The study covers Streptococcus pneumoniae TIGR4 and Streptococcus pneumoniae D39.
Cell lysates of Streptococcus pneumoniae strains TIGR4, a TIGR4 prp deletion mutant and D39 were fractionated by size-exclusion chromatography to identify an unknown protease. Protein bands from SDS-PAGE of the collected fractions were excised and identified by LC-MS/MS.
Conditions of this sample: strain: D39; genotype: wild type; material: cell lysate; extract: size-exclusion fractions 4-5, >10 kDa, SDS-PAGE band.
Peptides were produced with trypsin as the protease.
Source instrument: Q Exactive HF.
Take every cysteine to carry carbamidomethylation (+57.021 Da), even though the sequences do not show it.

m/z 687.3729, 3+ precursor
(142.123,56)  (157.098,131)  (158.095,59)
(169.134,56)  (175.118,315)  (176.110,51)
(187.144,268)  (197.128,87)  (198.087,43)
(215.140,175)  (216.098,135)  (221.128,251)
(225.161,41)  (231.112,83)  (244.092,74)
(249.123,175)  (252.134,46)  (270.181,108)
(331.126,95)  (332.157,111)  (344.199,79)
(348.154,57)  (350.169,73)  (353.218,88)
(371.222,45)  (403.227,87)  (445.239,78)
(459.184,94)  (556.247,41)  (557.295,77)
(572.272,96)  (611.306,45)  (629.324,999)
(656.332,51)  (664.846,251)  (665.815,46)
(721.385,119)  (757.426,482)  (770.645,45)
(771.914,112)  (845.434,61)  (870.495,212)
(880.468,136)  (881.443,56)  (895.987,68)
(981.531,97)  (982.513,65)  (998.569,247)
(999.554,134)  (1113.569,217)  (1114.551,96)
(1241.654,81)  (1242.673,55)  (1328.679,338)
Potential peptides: {"GVLTFTISQDQIKPELDR": "secure, 99%"}
Formula: C91H150N24O30
Monoisotopic mass: 2059.0950 Da
Error: +0.9 ppm
Backbone bonds with an ion: 14 of 17
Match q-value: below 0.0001
Organism: Streptococcus pneumoniae
Observed mass: 2059.097 Da
Peak identities:
- 157.098: b2
- 158.095: y1-NH3
- 175.118: y1
- 187.144: int. LT-CO
- 197.128: int. LT-H2O
- 198.087: int. SQ-H2O
- 215.140: int. LT
- 216.098: int. SQ
- 221.128: int. TF-CO
- 231.112: int. TF-H2O
- 244.092: int. QD
- 249.123: int. TF
- 270.181: b3
- 331.126: int. SQD
- 332.157: int. TFT-H2O
- 350.169: int. TFT
- 353.218: b4-H2O
- 371.222: b4
- 403.227: y3
- 459.184: int. SQDQ
- 557.295: y9++
- 611.306: y5-H2O
- 629.324: y5
- 656.332: y11-NH3++
- 664.846: y11++
- 721.385: y12++
- 757.426: y6
- 771.914: y13++
- 845.434: y14++
- 870.495: y7
- 981.531: y8-NH3
- 998.569: y8
- 1113.569: y9
- 1241.654: y10
- 1328.679: y11